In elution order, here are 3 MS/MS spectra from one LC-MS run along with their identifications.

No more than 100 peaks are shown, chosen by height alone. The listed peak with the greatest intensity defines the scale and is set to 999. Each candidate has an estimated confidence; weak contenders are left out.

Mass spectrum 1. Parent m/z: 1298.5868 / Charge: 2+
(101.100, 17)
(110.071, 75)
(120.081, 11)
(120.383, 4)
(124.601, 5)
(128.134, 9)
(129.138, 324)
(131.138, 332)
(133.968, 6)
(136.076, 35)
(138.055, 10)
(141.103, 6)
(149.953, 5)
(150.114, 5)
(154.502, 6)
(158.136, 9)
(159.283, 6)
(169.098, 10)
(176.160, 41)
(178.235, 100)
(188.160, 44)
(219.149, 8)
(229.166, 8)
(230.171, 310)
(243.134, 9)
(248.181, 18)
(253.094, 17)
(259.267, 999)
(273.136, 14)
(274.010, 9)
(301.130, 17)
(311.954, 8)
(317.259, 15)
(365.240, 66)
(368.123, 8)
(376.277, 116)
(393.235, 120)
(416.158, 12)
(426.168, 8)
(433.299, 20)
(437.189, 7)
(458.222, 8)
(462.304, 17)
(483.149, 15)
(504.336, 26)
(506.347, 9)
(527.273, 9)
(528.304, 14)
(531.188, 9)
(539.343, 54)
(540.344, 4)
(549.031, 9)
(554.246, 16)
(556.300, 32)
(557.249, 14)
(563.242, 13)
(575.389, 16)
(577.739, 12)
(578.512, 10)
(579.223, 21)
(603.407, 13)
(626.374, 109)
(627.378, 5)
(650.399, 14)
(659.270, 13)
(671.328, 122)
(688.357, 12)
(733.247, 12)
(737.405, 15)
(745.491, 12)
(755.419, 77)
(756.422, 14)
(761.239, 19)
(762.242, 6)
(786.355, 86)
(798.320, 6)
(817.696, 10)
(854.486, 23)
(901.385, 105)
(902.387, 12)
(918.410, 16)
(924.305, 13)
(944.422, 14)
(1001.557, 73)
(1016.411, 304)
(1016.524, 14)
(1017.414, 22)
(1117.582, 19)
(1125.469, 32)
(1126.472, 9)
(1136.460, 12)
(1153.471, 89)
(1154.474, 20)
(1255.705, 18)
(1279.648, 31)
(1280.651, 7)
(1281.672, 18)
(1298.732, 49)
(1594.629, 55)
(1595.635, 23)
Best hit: (tmt)-YYDDDDHYYDFVESYK(tmt) as its M+1 isotope (prob. 99%)
Protein: Uncharacterized protein YnzH (ynzH, O31802) | Order not shown by the fragments: Y9-D10
Peak identities:
376.277: y1
539.343: y2
626.374: y3
755.419: y4
854.486: y5
1001.557: y6
1279.648: y8
393.235: b1
556.300: b2
671.328: b3
786.355: b4
901.385: b5
1016.411: b6
1153.471: b7
1594.629: b10
737.405: y4-H2O
365.240: a1
528.304: a2
1125.469: a7
253.094: DH internal
273.136: HY-CO internal
301.130: HY internal
368.123: DDH internal
416.158: DHY internal
426.168: YDF internal
483.149: DDDH internal
531.188: DDHY internal
579.223: DHYY internal
110.071: Imm-H
120.081: Imm-F
136.076: Imm-Y
230.171: intact tag
128.134: reporter ion
129.138: reporter ion
131.138: reporter ion
540.344: y2 iso1
627.378: y3 iso1
756.422: y4 iso1
902.387: b5 iso1
1017.414: b6 iso1
1126.472: a7 iso1
1154.474: b7 iso1
1280.651: y8 iso1
1595.635: b10 iso1

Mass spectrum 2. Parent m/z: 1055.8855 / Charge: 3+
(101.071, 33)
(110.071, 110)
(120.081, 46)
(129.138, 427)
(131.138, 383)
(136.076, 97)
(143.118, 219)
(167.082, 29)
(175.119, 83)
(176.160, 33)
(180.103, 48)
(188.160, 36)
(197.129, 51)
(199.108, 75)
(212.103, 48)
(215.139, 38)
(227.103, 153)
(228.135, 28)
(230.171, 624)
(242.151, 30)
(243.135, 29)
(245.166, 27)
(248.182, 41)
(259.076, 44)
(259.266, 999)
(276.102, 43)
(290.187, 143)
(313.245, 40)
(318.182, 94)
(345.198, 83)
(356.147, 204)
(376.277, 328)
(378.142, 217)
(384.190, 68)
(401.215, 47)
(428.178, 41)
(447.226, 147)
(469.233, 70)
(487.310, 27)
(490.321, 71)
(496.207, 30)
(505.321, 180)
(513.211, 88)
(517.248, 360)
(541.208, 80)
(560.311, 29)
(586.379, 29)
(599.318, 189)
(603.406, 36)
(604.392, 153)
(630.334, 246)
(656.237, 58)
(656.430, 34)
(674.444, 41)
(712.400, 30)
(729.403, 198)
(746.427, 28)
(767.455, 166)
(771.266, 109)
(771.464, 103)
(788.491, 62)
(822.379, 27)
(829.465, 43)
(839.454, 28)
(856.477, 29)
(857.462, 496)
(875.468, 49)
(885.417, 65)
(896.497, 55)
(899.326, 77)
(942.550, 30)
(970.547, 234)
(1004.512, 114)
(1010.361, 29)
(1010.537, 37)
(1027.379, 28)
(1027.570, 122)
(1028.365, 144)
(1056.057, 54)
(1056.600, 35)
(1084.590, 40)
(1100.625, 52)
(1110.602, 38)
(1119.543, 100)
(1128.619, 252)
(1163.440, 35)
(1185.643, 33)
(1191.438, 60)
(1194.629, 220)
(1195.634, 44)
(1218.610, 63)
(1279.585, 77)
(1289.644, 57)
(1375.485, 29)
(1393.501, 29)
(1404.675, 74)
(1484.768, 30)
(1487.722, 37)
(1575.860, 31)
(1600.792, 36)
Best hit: (tmt)-DGDIVQIGTPEEILM(ox)NPSNEYVEK(tmt) as its M+1 isotope (prob. 90%)
Protein: Quaternary amine transport ATP-binding protein (opuAA, A0A6G6XFL5) | Order not shown by the fragments: G2-D3, P10-N16, P17-S18
Peak identities:
376.277: y1
505.321: y2
604.392: y3
767.455: y4
896.497: y5
1010.537: y6
1194.629: y8
1218.610: y19²⁺
345.198: b1
517.248: b3
630.334: b4
729.403: b5
857.462: b6
970.547: b7
1027.570: b8
1128.619: b9
487.310: y2-H2O
586.379: y3-H2O
839.454: b6-H2O
1110.602: b9-H2O
829.465: a6
942.550: a7
1100.625: a9
356.147: PEE internal
428.178: PSNE internal
469.233: PEEI internal
101.071: Imm-Q
136.076: Imm-Y
230.171: intact tag
129.138: reporter ion
131.138: reporter ion
1195.634: y8 iso1

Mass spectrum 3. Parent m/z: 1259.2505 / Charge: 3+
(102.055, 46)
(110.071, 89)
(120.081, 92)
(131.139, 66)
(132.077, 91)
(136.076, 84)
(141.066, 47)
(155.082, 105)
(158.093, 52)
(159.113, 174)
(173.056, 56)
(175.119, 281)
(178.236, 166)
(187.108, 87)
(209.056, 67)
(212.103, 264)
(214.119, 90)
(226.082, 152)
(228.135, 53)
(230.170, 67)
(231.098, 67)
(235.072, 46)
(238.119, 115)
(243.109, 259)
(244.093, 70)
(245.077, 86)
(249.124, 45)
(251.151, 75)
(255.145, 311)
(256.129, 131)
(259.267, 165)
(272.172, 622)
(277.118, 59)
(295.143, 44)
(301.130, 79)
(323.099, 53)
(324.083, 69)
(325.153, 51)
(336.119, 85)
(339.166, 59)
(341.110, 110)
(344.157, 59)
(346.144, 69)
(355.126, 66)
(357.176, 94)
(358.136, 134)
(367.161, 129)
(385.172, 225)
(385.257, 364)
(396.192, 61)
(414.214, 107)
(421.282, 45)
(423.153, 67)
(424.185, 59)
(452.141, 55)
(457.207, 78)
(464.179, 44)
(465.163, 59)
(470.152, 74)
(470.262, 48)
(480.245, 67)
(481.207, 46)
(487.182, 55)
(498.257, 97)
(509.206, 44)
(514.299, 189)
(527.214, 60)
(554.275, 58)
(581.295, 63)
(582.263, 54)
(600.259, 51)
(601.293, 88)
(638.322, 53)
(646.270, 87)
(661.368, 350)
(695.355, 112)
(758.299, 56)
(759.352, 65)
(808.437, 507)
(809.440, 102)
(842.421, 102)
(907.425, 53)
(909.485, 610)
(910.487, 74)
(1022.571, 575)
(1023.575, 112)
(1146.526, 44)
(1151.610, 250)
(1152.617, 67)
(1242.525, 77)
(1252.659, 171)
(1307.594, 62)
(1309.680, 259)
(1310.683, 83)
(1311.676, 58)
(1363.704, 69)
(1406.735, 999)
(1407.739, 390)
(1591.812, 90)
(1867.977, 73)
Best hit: (tmt)-NQDEPTM(ox)YHLFYGDEVANPGTELTFFEIPR (prob. 90%)
Protein: Putative ring-cleaving dioxygenase MhqA (mhqA, O34689) | Order not shown by the fragments: N1-V16, A17-N18
Peak identities:
175.119: y1
272.172: y2
385.257: y3
514.299: y4
661.368: y5
808.437: y6
909.485: y7
1022.571: y8
1151.610: y9
1252.659: y10
1309.680: y11
1406.735: y12
1591.812: y14
158.093: y1-NH3
255.145: y2-NH3
695.355: y12-NH3²⁺
155.082: PG internal
173.056: GD internal
212.103: NP internal
231.098: TE internal
238.119: PGT-H2O internal
244.093: QD internal
245.077: DE internal
249.124: TF internal
251.151: HL internal
256.129: PGT internal
277.118: FE internal
295.143: FF internal
301.130: YH internal
336.119: YGD internal
346.144: PTM(ox) internal
385.172: PGTE internal
396.192: TFF internal
414.214: YHL internal
424.185: FFE internal
465.163: YGDE internal
498.257: PGTEL internal
509.206: PTM(ox)Y internal
646.270: PTM(ox)YH internal
759.352: PTM(ox)YHL internal
102.055: Imm-E
110.071: Imm-H
120.081: Imm-F
136.076: Imm-Y
230.170: intact tag
131.139: reporter ion
809.440: y6 iso1
910.487: y7 iso1
1023.575: y8 iso1
1152.617: y9 iso1
1310.683: y11 iso1
1311.676: y11 iso2
1407.739: y12 iso1

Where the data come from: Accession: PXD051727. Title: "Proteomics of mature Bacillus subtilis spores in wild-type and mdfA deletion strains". Sample source (organism): Bacillus subtilis PY79. Sample conditions: strain: PY79; material: mature spores; extract: high pH reversed-phase peptide fraction; fraction: 2. Cleaved with trypsin. Spectrometer: Orbitrap Fusion.